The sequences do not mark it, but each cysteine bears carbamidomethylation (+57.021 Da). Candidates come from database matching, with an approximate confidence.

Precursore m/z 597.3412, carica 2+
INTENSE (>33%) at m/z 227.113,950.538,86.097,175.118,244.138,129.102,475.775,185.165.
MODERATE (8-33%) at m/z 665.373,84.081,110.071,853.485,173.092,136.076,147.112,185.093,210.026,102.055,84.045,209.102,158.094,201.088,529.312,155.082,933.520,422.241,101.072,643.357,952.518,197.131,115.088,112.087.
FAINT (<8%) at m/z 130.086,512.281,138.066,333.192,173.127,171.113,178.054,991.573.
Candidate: SRPPLNPVSAR, probability 99%
Elemental formula: C51H88N18O15
Error: +0.2 ppm
Share of listed intensity explained: 60%
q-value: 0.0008
Fragment annotation:
175.118 y1
333.192 y3
529.312 y5
643.357 y6
853.485 y8
950.538 y9
475.775 y9++
244.138 b2
665.373 b6
158.094 y1-NH3
512.281 y5-NH3
933.520 y9-NH3
227.113 b2-NH3
422.241 b8-H2O++
197.131 int(PV)
86.097 Imm-L/I
112.087 Imm-R-NH3

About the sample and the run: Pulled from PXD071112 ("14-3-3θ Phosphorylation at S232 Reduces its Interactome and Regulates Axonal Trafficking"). The sample comes from Mus musculus. Recorded for this sample: material: cerebral cortex; genotype: 14-3-3θ S232A knock-in; sex: male; time: 3 months of age; extract: anti-14-3-3θ immunoprecipitation. The proteins underwent trypsin digestion. Acquisition: HCD on LTQ Orbitrap Velos.